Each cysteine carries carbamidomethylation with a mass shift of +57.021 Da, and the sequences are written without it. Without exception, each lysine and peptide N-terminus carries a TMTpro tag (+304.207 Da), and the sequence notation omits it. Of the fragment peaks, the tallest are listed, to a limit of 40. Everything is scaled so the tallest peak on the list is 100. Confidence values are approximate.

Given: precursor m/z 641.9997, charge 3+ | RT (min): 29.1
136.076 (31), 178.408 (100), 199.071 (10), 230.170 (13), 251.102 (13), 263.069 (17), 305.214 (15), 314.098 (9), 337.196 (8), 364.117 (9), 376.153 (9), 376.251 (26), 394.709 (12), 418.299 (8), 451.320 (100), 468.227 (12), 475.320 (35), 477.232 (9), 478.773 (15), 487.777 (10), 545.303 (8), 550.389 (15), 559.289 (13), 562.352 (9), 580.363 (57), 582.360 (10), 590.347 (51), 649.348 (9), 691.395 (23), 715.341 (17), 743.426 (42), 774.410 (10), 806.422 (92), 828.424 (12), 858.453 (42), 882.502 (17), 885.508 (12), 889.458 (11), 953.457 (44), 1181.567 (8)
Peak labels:
136.076	Imm-Y
263.069	DM[Oxidation] internal
305.214	intact tag
364.117	TDM[Oxidation] internal
376.153	DM[Oxidation]I internal
376.251	b1+
451.320	y1+
475.320	b2+
562.352	a3+
580.363	y2+
590.347	b3+
691.395	b4+
743.426	y3+
806.422	b5+
858.453	y4+
889.458	b6-CH4SO+
953.457	b6+
1181.567	b8+
Sequences that fit:
1. AVDTDM[Oxidation]IDYEK (0.99)
Modified residues: oxidation on M6 | Calculated monoisotopic mass: 1922.9792 Da | Precursor error: -1.0 ppm | Cleavages seen: 10 of 10 | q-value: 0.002 | Source protein: Nucleoside diphosphate phosphatase ENTPD5 (ENTPD5, O75356) | Organism: Homo sapiens | Residues whose order the peaks leave open: none

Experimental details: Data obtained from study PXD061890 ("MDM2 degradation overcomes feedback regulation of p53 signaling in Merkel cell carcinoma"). The sample was taken from Homo sapiens. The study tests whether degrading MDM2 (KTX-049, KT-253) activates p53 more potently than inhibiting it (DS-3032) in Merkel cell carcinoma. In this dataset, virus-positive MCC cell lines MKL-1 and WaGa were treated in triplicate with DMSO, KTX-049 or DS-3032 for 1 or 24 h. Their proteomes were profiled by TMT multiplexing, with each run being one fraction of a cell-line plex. The digestion used trypsin. The fragmentation method was HCD, and the measurements were made on Orbitrap Fusion Lumos.